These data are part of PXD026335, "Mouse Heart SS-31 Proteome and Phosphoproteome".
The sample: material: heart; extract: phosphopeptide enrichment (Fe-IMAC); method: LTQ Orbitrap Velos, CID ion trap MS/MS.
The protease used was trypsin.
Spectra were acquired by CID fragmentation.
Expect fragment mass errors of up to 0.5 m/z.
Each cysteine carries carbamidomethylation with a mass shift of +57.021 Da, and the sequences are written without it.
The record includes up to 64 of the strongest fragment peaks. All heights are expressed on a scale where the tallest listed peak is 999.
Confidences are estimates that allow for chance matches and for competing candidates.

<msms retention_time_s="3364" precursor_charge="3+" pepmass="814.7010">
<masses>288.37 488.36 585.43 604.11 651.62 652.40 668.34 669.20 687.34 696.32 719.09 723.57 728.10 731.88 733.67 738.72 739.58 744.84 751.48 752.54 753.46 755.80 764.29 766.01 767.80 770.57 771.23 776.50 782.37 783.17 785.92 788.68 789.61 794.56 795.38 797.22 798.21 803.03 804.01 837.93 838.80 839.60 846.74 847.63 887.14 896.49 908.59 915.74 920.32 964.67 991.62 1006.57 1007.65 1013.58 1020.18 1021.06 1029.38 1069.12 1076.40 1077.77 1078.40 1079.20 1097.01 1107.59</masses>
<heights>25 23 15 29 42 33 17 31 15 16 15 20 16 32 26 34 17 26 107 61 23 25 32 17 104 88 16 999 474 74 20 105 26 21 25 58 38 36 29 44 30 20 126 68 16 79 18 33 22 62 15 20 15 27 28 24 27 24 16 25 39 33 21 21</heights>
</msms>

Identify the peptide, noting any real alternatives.
YSTYHVPTKEETS[+79.9663]TSYAELR (85%) or YSTYHVPTKEET[+79.9663]STSYAELR (5%)

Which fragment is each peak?
288.37: y2; 488.36: y4; 604.11: b10++; 651.62: y5; 751.48: b6; 752.54: b6 iso1; 782.37: parent-H3PO4+++; 846.74: y14++; 908.59: y8-H3PO4; 915.74: y16-H3PO4++; 1006.57: y8; 1007.65: y8 iso1; 1013.58: b17++; 1029.38: b18-H3PO4++; 1077.77: b9; 1107.59: y9